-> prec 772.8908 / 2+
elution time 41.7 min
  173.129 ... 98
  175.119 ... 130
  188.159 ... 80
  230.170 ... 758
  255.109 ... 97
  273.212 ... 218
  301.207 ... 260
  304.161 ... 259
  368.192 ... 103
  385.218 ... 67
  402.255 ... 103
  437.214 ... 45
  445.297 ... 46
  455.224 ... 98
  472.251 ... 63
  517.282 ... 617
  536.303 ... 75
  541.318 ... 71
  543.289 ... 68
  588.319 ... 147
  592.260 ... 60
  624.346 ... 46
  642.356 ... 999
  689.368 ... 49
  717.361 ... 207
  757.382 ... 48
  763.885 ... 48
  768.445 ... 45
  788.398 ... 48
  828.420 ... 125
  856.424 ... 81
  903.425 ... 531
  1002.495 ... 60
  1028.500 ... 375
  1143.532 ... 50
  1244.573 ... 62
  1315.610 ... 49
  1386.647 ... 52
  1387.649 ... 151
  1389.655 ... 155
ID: (tmt)-ATDAEADVASLN(-nh3)R - moderate, 75%
Ion assignments: 175.119 (y1), 230.170 (whole tag), 255.109 (y2-NH3), 273.212 (a1), 301.207 (b1), 368.192 (y3-NH3), 385.218 (y3), 402.255 (b2), 455.224 (y4-NH3), 472.251 (y4), 517.282 (b3), 543.289 (y5), 588.319 (b4), 624.346 (y6-H2O), 642.356 (y6), 689.368 (a5), 717.361 (b5), 757.382 (y7), 763.885 (precursor-H2O++), 788.398 (b6), 828.420 (y8), 903.425 (b7), 1002.495 (b8), 1028.500 (y10), 1143.532 (y11), 1244.573 (y12)

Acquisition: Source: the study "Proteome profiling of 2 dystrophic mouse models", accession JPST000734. Species of origin: Mus musculus. Conditions of this sample: strain: C57BL/6 background; material: tibialis anterior muscle; health: mixed: healthy and Duchenne muscular dystrophy models; time: 16 weeks of age; multiplexed genotypes: wild type, mdx, mdx52 (3 mice each); fraction: IEF fraction 07. Digestion protease: trypsin. Measured on Q Exactive (HCD).